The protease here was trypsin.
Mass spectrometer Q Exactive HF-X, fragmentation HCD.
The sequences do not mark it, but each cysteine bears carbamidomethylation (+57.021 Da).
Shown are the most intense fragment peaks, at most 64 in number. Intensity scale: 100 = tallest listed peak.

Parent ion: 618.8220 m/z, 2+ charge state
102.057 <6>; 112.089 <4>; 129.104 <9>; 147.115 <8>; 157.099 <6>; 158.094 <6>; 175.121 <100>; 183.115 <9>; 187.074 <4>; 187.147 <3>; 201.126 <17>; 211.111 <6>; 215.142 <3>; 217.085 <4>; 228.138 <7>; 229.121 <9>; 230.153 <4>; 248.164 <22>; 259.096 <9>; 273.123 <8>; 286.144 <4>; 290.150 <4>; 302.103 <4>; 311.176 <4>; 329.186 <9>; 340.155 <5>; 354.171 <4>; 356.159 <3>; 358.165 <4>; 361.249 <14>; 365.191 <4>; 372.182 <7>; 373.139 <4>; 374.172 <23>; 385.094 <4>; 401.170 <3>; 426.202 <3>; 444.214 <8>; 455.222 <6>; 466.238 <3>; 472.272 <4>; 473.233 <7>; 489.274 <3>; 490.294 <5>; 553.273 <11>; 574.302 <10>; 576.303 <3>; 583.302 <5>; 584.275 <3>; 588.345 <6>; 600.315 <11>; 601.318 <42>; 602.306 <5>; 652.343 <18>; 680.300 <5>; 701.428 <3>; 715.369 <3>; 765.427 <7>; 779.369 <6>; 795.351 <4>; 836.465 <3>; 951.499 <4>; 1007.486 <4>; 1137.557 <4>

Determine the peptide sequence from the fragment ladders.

The precursor at m/z 618.8220 with charge 2+ has a neutral mass of 1235.629 Da.

y series from the C-terminal end, starting value H2O + H+ (19.018):
y1 147.115: +128.097 = K
y3 365.191: +218.076 = a gap that fits A + M(+15.99), or M + S (order open)
y4 466.238: +101.047 = T
y5 553.273: +87.035 = S
y6 652.343: +99.070 = V
y7 765.427: +113.084 = L/I
y8 836.465: +71.038 = A
y9 951.499: +115.034 = D
y11 1137.557: +186.058 = a gap that fits A + D, or E + G (order open)
Delta mass, final y ion to intact peptide (MH+): 99.08 = V

b series | from N-terminus | start H+ (1.007):
b 157.099: +156.092 = a gap that fits R, or G + V (order open)
b 286.144: +129.045 = E
b 401.170: +115.026 = D

b 157.099 plus y 1137.557 differs from the neutral mass plus two protons by 57.01 = G

Combined: VGEDALVST[218.076]K. These steps give only the mass of each gap. Leu and Ile weigh the same, so both are written L.

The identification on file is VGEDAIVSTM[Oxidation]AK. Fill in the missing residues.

- M[Oxidation]A: calculated 218.073, observed 218.076
Total: 1235.607 Da calculated, 1235.629 Da from the precursor.

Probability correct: 99%
Annotation: imm E (102.057), a2 (129.104), y1 (147.115), b2 (157.099), y2-NH3 (201.126), b3 (286.144), y3 (365.191), b4 (401.170), y4 (466.238), y5-CH4SO (489.274), y5 (553.273), y6-CH4SO (588.345), y6 (652.343), y7-CH4SO (701.428), y7 (765.427), y8 (836.465), y9 (951.499), y11 (1137.557)